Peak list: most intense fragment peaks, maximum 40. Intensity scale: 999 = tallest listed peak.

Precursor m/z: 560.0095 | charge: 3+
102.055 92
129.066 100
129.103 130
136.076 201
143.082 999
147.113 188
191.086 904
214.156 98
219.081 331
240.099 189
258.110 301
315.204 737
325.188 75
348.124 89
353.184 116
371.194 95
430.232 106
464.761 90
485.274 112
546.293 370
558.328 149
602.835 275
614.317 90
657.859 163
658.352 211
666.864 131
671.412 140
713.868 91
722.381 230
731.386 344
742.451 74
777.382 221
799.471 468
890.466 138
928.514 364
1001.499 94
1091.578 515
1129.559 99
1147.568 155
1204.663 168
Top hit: LNLKPAPVSTQILQR
Certainty: 0.60
Close rivals: none of these 0.40
Matched peaks: -
Probable co-eluting peptide: SMEQIYEGAIKDPAK (3+, m/z 560.62): y1+ 147.113, b2+ 219.081, y3+ 315.204, b3+ 348.124, y4+ 430.232, y5+ 558.328, y6+ 671.412, y7+ 742.451, y8+ 799.471, y9+ 928.514, y10+ 1091.578, y11+ 1204.663

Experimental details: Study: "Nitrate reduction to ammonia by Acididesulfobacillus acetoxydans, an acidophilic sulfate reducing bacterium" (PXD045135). In terms of species, the sample is from Acididesulfobacillus acetoxydans. Sample details: strain: DSM 29876; material: cells; medium: anoxic basal medium with glycerol and yeast extract; time: mid-exponential phase; treatment: nitrate as electron acceptor (20 mM nitrate). Protease used: trypsin. Fragment spectra were generated by HCD and measured on Orbitrap Exploris 480.